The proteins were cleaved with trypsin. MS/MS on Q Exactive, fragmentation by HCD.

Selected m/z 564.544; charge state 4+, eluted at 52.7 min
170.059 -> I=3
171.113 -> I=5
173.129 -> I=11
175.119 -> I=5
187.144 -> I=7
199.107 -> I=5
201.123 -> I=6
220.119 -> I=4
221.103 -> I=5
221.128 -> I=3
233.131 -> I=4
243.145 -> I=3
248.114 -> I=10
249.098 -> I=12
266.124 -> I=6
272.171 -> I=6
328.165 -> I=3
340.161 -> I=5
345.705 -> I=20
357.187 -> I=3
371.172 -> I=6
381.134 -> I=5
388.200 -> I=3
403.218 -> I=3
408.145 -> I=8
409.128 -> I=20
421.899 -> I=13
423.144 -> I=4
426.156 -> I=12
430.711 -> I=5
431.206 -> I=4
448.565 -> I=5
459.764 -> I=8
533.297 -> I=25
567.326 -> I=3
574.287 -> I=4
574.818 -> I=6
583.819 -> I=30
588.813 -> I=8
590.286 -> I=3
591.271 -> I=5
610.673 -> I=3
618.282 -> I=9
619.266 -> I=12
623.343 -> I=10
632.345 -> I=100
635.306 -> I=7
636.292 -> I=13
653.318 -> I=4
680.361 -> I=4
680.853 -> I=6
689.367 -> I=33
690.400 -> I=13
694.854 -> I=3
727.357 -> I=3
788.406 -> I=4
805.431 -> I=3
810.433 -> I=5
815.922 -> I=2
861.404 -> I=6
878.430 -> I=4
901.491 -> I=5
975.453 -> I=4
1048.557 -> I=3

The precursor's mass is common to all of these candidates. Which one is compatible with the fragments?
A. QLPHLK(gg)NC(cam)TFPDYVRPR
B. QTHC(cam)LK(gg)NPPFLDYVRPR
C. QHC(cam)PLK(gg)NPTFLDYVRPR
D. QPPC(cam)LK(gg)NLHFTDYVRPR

C - QHC(cam)PLK(gg)NPTFLDYVRPR. Ion types: b and y; matched: 6 for A, 8 for B, 18 for C and 6 for D.

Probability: 99%
Annotated peaks: y_1 = 175.119 | y_2 = 272.171 | y_5 = 690.400 | y_5++ = 345.705 | y_6 = 805.431 | y_6++ = 403.218 | y_7++ = 459.764 | y_8++ = 533.297 | y_9++ = 583.819 | y_10++ = 632.345 | y_10+++ = 421.899 | y_11++ = 689.367 | y_12++ = 810.433 | y_14+++ = 610.673 | b_2 = 266.124 | b_3 = 426.156 | b_5 = 636.292 | b_6 = 878.430 | y_6-NH3 = 788.406 | y_7-NH3 = 901.491 | y_8-NH3 = 1048.557 | y_9-H2O++ = 574.818 | y_10-H2O++ = 623.343 | y_11-H2O++ = 680.361 | y_11-NH3++ = 680.853 | b_2-H2O = 248.114 | b_2-NH3 = 249.098 | b_3-H2O = 408.145 | b_3-NH3 = 409.128 | b_5-H2O = 618.282 | b_5-NH3 = 619.266 | b_6-NH3 = 861.404 | b_6-H2O++ = 430.711 | b_6-NH3++ = 431.206 | b_7-NH3 = 975.453 | int PT-CO = 171.113 | int PT = 199.107 | int K(gg)N = 357.187 | int C(cam)PL = 371.172 | int PLK(gg)N = 567.326 | int PTFLD = 574.287